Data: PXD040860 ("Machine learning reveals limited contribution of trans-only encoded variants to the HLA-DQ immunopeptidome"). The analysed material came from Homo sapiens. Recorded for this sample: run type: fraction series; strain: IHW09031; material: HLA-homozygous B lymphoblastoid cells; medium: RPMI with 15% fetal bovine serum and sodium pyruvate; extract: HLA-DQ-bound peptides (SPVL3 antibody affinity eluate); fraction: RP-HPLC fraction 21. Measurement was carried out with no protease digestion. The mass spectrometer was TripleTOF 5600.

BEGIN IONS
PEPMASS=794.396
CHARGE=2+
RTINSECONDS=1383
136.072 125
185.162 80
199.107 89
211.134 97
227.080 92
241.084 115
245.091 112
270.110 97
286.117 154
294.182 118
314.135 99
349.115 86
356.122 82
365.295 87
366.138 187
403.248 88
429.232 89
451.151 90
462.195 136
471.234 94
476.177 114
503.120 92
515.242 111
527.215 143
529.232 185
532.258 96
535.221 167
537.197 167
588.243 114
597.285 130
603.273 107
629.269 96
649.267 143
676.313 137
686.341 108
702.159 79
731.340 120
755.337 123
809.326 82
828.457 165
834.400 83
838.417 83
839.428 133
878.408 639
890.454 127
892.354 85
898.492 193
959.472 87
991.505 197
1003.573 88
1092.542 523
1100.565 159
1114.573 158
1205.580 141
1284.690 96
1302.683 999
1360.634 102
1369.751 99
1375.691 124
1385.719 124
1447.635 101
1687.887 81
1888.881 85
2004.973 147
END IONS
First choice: NGNPITIFQERDPS [near certain, 99%]
Modified residues: none
Calculated monoisotopic mass: 1586.7689 Da
Intensity explained: 40%
Protein's organism: Homo sapiens
Order taken from the database: N1-N3, R11-D12, P13-S14
Peak labels:
286.12 → b3
366.14 → b4-NH3
597.29 → b6
603.27 → y5
731.34 → y6
839.43 → b8-H2O
878.41 → y7
991.51 → y8
1092.54 → y9
1114.57 → b10
1205.58 → y10
1284.69 → y11-H2O
1302.68 → y11
1385.72 → b12